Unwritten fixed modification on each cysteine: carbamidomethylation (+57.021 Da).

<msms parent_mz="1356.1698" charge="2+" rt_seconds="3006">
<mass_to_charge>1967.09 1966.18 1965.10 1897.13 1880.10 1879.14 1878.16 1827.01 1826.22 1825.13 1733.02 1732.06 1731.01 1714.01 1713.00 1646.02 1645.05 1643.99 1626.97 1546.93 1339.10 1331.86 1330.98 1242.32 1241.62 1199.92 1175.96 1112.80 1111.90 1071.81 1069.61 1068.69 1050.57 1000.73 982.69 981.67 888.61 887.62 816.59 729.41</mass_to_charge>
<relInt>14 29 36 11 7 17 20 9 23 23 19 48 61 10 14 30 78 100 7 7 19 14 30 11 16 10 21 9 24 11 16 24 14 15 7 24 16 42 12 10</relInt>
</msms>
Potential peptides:
1) MVMKKESFSPSEMQAIAQELASLR | 99%
PTMs: none
Theoretical neutral mass: 2710.3492 Da
Error: -8.9 ppm
Backbone bonds with an ion: 13 of 23
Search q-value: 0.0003
From protein: UPF0435 protein YfkK (yfkK, O35019)
Residues: 47-70
Protein's organism: Bacillus subtilis
Neutral mass: 2710.325 Da
Peak labels: 1643.99 is y15, 1645.05 is y15 13C, 1731.01 is y16, 1732.06 is y16 13C, 887.62 is y8, 1965.10 is y18, 1330.98 is y12, 1966.18 is y18 13C, 981.67 is b8, 1068.69 is b9, 1111.90 is y20++, 1825.13 is b16, 1826.22 is b16 13C, 1175.96 is y21++, 1878.16 is y17, 1879.14 is y17 13C, 888.61 is y8 13C, 1241.62 is y22++, 1069.61 is b9 13C, 1000.73 is y9, 1713.00 is y16-H2O, 1331.86 is y12 13C, 1050.57 is b9-H2O, 816.59 is y7 or b7-H2O, 1071.81 is y10, 1199.92 is y11, 729.41 is b6-H2O, 1626.97 is y15-NH3, 1546.93 is y14

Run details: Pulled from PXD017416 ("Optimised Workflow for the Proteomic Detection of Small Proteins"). Source species: Bacillus subtilis subsp. subtilis str. 168. Sample details: strain: 168 trp+; material: cells (intracellular proteins); extract: Arg-C digest; method: LTQ Orbitrap Elite, CID. The technique used to fragment the peptides was CID. The fragment scans are low resolution (about ±0.5 m/z).